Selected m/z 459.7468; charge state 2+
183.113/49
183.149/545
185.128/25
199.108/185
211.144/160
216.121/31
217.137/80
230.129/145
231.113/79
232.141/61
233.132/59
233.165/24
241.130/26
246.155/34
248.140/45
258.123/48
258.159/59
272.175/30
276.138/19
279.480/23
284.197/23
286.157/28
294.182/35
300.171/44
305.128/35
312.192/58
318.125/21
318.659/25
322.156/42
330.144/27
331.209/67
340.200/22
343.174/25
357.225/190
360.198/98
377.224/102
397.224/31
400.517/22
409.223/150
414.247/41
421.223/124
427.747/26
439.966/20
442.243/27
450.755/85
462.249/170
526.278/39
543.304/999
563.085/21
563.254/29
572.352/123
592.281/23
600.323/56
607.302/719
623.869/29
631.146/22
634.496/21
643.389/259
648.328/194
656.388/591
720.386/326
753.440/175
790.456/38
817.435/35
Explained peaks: 322.156 is y2; 421.223 is y3; 607.302 is y4; 720.386 is y5; 817.435 is y6; 409.223 is y6²⁺; 199.108 is b2; 312.192 is b3; 258.159 is y2-CH4SO; 305.128 is y2-NH3; 357.225 is y3-CH4SO; 543.304 is y4-CH4SO; 656.388 is y5-CH4SO; 753.440 is y6-CH4SO; 377.224 is y6-CH4SO²⁺; 294.182 is b3-H2O; 284.197 is a3; 427.747 is p-CH4SO²⁺; 397.224 is PIW internal
Plausible peptides:
1. TPIWVM[+15.9949]R, probability 99%
Elemental formula: C42H67N11O10S | Theoretical neutral mass: 917.4793 Da | Share of listed intensity explained: 56% | Bonds covered: 5 of 6

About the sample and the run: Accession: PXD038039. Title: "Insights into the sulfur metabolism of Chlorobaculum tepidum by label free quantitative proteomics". Biological source: Chlorobaculum tepidum TLS. Proteins were digested with trypsin. Fragmentation type: HCD.